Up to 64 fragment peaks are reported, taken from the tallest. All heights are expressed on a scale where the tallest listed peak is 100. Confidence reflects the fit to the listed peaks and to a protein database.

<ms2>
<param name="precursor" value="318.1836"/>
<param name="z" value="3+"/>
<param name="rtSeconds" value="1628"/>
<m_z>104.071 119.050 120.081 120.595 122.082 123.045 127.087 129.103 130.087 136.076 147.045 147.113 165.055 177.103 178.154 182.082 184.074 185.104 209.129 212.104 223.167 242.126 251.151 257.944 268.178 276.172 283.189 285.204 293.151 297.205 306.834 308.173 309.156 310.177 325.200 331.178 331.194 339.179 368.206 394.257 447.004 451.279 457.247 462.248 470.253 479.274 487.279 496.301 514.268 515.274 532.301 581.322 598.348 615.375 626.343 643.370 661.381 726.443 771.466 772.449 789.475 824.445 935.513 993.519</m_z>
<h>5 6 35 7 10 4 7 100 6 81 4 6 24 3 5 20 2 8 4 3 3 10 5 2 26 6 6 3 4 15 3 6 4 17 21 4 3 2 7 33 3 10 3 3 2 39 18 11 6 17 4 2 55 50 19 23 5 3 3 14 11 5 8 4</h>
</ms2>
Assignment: KRGPGFKY
P(correct): 99%
Mods: none | Molecular formula: C45H69N13O10 | Intensity explained: 45% | Backbone bonds with an ion: 6 of 7 | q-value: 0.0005 | Precursor neutral mass: 951.529 Da | Order taken from the database: G3-P4
Peak assignments: 120.081 = imm(F), 136.076 = imm(Y), 182.082 = y1+, 212.104 = internal-GPG, 268.178 = b2-NH3+, 285.204 = b2+, 293.151 = y2-NH3+, 310.177 = y2+, 325.200 = b3-NH3+, 368.206 = internal-RGPG, 457.247 = y3+, 479.274 = b5-NH3+, 496.301 = b5+, 514.268 = y4+, 615.375 = a6+, 626.343 = b6-NH3+, 643.370 = b6+, 771.466 = b7+, 824.445 = y7+

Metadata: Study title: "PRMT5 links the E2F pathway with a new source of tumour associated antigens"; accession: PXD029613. Sample species: Homo sapiens. Experimental condition: strain: HCT116; material: colon cancer cells. Which protease was used? None; the peptides were measured undigested. Tandem mass spectra were obtained on Orbitrap Fusion Lumos.